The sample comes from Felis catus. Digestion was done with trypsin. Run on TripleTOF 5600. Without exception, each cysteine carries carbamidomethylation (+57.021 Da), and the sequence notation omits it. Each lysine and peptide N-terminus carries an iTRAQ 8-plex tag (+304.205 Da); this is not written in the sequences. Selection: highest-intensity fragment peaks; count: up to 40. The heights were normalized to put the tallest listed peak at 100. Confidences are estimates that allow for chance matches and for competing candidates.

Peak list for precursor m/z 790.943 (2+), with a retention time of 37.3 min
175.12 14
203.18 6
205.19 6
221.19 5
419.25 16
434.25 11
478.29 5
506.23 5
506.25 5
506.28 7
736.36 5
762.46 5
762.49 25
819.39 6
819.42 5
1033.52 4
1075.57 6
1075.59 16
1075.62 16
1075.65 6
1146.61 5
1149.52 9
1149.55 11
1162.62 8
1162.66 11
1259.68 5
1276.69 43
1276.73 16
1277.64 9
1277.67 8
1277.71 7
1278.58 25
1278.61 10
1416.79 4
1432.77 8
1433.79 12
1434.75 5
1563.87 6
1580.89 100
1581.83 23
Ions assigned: [(175.12, "y1 +R"), (762.49, "y6"), (1075.62, "y9 +PTD"), (1162.66, "y10 +S"), (819.42, "b5"), (1276.69, "b9-NH3"), (478.29, "a2")]
Top candidate: NSPTDTILFIR (fairly confident, 90%)
PTMs: only the fixed ones | Molecular formula: C64[13C]7H117N18[15N]O21 | Matched intensity: 24% | Protein's organism: Felis catus